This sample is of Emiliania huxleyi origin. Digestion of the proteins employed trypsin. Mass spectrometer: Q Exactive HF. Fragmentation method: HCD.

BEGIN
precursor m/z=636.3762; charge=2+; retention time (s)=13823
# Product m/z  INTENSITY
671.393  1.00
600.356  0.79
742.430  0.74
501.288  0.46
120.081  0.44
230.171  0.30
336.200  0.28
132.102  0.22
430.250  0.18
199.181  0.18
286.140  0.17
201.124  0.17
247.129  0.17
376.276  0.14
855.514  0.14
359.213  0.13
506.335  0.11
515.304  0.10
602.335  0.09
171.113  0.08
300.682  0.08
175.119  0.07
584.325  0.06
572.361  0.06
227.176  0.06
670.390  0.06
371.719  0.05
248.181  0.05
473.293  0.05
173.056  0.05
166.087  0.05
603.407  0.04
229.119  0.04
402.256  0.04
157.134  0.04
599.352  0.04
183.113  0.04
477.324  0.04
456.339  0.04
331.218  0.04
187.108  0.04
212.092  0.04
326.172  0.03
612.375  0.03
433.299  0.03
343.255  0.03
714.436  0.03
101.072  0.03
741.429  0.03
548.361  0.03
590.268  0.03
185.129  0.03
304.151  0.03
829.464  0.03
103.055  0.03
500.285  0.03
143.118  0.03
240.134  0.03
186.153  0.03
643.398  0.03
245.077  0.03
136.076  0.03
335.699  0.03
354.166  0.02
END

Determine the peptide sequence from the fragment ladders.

A neutral mass of 1270.738 Da follows from the precursor at m/z 636.3762 with charge 2+.

Series: y; read from: C-terminus; start: water plus a proton (19.018):
y1 132.102: +113.084 = L/I
y2 247.129: +115.027 = D
y3 304.151: +57.022 = G
Difference between MH+ and the last y ion: 967.59 = a gap (residues unknown)

The b series goes from the N-terminus, and its starting value is a proton (1.007):
b1 359.213: +358.206 = E with the terminal +229.16
b2 430.250: +71.037 = A
b3 501.288: +71.038 = A
b4 600.356: +99.068 = V
b5 671.393: +71.037 = A
b6 742.430: +71.037 = A
b7 855.514: +113.084 = L/I

The complement of y 304.151 lies 113.09 from b 855.514: L/I

Match = (+229.16)-EAAVAALIGDI, mass (calc.) = 1270.734 Da. The steps do not tell L from I, so the letters chosen there are not shown by the ladders.

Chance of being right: 99%
Peak assignments:
y1	132.10
int(AV-CO)	143.12
int(AL-CO)	157.13
int(AV)	171.11
int(GD)	173.06
int(AL)	185.13
int(LI-CO)	199.18
int(LI)	227.18
y2-H2O	229.12
whole tag	230.17
y2	247.13
y3-H2O	286.14
y3	304.15
a1	331.22
b1	359.21
a2	402.26
b2	430.25
a3	473.29
b3	501.29
a4	572.36
b4	600.36
a5	643.40
b5	671.39
a6	714.44
b6	742.43
b7	855.51